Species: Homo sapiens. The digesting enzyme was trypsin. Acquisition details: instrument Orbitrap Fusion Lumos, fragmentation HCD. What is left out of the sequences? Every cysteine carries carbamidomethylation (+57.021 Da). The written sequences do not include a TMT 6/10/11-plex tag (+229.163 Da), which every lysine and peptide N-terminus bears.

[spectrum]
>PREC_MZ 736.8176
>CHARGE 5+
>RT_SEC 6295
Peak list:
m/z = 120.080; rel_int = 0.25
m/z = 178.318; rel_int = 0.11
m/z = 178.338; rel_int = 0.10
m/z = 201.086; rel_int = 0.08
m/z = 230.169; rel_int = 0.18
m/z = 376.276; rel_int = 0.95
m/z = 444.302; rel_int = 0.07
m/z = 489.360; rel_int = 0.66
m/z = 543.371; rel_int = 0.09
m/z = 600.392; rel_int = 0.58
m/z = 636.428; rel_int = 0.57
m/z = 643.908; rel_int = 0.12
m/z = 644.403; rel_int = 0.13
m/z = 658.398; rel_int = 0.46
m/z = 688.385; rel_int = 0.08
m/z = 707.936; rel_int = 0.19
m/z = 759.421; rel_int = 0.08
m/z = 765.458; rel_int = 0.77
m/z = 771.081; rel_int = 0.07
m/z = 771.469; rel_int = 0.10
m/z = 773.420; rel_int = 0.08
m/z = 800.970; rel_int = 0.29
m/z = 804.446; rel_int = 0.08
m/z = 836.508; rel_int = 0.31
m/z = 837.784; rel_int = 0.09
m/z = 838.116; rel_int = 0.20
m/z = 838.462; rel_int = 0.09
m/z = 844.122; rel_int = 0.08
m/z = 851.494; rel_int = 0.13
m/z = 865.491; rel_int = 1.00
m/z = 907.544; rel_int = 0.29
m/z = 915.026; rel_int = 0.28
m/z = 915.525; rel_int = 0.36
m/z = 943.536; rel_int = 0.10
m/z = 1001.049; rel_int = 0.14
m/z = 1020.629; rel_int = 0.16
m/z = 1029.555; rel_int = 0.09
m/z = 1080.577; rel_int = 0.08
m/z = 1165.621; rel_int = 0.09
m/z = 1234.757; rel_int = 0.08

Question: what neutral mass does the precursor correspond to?
(m/z − 1.00728) × 5 = 3679.052 Da.

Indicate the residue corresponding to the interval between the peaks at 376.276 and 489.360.
Spacing 113.084 -> leucine or isoleucine (L/I), residue mass 113.084.

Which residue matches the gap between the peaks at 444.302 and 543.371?
That is a gap of 99.069, so it matches valine (V) (residue mass 99.068).

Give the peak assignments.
{"376.28": "y1 +K", "489.36": "y2 +L", "636.43": "y3 +F", "836.51": "y5 +AE", "907.54": "y6 +A", "1020.63": "y7 +L", "1234.76": "y9 +TL", "444.30": "b2 +TL", "543.37": "b3 +V", "658.40": "b4 +D", "600.39": "b7++ +IAK", "643.91": "b8++ +S", "707.94": "b9++ +Q", "800.97": "b11++ +DA", "865.49": "b12++ +E", "915.03": "b13++ +V", "943.54": "b14++ +G", "1001.05": "b15++ +D", "1029.56": "b16++ +G", "1165.62": "b19-NH3++", "201.09": "internal AE", "688.39": "internal KSQD", "120.08": "imm. F", "230.17": "cleaved tag", "915.53": "b13++ 13C"}

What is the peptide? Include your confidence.
TLVDIAKSQDAEVGDGTTSVTLLAAEFLK
Assignment confidence: almost certain

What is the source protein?
T-complex protein 1 subunit eta (CCT7, Q99832), residues 78 to 106.

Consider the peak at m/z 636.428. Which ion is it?
m/z 636.428 corresponds to y3, i.e. the last 3 residues (FLK), charge 1+.

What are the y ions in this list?
y1, y2, y3, y5, y6, y7 and y9.